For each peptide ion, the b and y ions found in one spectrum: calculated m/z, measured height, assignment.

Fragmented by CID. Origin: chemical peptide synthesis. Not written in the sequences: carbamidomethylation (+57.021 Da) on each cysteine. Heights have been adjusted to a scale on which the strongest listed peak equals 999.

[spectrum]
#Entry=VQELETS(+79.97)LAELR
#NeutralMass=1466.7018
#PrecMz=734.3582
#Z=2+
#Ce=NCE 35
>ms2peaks
228.1343|40 "b2"
288.2030|90 "y2"
357.1768|70 "b3"
417.2456|110 "y3"
470.2609|50 "b4"
488.2827|100 "y4"
556.2734|20 "y9^2+"
599.3035|130 "b5"
601.3668|50 "y5"
620.7947|50 "y10^2+"
684.8240|999 "y11^2+"
700.3512|30 "b6"
768.3652|50 "y6"
867.3495|10 "b7"
869.4128|80 "y7"
980.4336|70 "b8"
998.4554|30 "y8"
1051.4707|10 "b9"
1111.5394|60 "y9"
1180.5133|30 "b10"
1240.5820|60 "y10"
1293.5974|40 "b11"

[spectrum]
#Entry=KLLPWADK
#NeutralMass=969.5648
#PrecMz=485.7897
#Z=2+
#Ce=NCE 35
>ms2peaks
147.1128|40 "y1"
226.6652|30 "b4^2+"
242.1863|70 "b2"
262.1397|50 "y2"
333.1768|50 "y3"
355.2704|260 "b3"
365.2001|10 "y6^2+"
452.3231|10 "b4"
519.2562|30 "y4"
616.3090|999 "y5"
638.4025|20 "b5"
709.4396|60 "b6"
729.3930|859 "y6"
824.4665|200 "b7"
842.4771|909 "y7"

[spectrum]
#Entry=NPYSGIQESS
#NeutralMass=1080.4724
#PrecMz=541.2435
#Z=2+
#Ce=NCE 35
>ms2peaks
193.0819|143 "y2"
212.1030|71 "b2"
322.1245|250 "y3"
375.1663|107 "b3"
450.1831|392 "y4"
462.1983|143 "b4"
519.2198|392 "b5"
620.2886|36 "y6"
632.3038|571 "b6"
707.3206|107 "y7"
760.3624|607 "b7"
870.3840|36 "y8"
889.4050|999 "b8"
976.4371|321 "b9"